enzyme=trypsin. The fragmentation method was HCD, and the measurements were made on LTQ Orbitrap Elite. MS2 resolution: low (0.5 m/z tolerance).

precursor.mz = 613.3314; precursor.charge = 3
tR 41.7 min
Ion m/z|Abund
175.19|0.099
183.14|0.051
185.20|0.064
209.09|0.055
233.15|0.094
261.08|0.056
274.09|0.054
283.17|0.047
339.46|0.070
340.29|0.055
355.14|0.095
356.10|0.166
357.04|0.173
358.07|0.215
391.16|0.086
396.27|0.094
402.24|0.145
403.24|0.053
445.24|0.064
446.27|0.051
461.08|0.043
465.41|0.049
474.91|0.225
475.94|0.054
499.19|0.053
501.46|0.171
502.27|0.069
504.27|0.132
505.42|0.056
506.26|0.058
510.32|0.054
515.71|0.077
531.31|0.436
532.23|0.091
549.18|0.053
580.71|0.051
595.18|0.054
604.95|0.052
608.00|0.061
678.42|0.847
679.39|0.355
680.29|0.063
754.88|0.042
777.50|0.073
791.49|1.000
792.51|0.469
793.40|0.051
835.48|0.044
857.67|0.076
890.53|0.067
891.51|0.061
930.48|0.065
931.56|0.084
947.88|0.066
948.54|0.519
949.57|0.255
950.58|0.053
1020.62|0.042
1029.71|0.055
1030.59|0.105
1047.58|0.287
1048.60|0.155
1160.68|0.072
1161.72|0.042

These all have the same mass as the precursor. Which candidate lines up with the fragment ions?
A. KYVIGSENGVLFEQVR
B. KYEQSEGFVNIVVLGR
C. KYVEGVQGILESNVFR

Option A, KYVIGSENGVLFEQVR. Matching b and y ions: 20 for A, 2 for B and 4 for C.

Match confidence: confident, 99%
What each peak is: 175.19 y(1), 402.24 y(3), 531.31 y(4), 678.42 y(5), 791.49 y(6), 396.27 y(6) 2+, 890.53 y(7), 391.16 b(3), 504.27 b(4), 777.50 b(7), 948.54 b(9), 474.91 b(9) 2+, 1047.58 b(10), 1160.68 b(11), 1030.59 b(10)-NH3, 403.24 y(3) isotope, 505.42 b(4) isotope, 532.23 y(4) isotope, 679.39 y(5) isotope, 792.51 y(6) isotope, 949.57 b(9) isotope, 1048.60 b(10) isotope, 1161.72 b(11) isotope